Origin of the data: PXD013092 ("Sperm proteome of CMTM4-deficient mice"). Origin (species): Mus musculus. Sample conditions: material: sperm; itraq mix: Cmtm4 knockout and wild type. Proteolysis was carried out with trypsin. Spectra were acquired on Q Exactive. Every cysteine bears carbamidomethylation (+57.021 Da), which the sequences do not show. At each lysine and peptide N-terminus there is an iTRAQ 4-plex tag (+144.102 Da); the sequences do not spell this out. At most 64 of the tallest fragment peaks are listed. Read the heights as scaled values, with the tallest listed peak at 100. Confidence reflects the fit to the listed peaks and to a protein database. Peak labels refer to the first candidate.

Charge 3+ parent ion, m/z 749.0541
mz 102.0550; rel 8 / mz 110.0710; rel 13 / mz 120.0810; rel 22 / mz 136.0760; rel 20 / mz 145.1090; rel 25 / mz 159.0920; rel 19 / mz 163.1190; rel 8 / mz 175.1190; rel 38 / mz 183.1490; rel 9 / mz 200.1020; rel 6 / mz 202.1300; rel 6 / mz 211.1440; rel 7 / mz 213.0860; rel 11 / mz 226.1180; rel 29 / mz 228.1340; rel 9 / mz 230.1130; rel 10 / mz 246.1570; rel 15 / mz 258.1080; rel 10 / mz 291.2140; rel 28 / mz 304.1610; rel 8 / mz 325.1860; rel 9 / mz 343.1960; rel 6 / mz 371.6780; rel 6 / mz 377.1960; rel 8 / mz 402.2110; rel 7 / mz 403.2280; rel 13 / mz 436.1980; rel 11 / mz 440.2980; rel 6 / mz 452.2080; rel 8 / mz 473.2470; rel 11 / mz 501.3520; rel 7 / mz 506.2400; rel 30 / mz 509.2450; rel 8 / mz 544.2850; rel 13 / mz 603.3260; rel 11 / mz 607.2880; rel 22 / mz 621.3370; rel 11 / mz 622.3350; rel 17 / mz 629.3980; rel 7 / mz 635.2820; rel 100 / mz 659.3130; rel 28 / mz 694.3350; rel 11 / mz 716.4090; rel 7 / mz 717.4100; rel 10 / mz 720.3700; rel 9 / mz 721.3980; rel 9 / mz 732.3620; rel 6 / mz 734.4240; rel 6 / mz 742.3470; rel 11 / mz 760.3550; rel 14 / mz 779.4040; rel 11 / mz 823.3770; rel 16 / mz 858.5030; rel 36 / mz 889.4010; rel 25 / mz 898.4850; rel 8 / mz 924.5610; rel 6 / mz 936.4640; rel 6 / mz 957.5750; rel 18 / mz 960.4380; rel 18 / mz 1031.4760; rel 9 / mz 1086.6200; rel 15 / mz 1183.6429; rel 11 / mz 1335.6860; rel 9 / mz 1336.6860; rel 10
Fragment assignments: 175.1190 = y1+ +R, 304.1610 = y2+ +E, 403.2280 = y3+ +V, 629.3980 = y5+ +LL, 858.5030 = y7+ +TQ, 957.5750 = y8+ +V, 1086.6200 = y9+ +E, 402.2110 = b2+ +EQ, 473.2470 = b3+ +A, 544.2850 = b4+ +A, 659.3130 = b5+ +D, 760.3550 = b6+ +T, 889.4010 = b7+ +E, 960.4380 = b8+ +A, 1031.4760 = b9+ +A, 742.3470 = b6-H2O+, 246.1570 = a1+, 732.3620 = a6+, 258.1080 = int. AAD, 325.1860 = int. TQL-H2O, 343.1960 = int. TQL, 102.0550 = immonium E, 145.1090 = whole tag
Match: EQAADTEAAQEVTQLLVER
Estimated confidence: very high
Lower-ranked matches: -
Elemental formula: C91[13C]3H157N26[15N]O36
Matched intensity: 38%
Backbone bonds with an ion: 15 of 18
Protein match: AP-3 complex subunit delta-1 (Ap3d1, O54774)
Observed mass: 2244.140 Da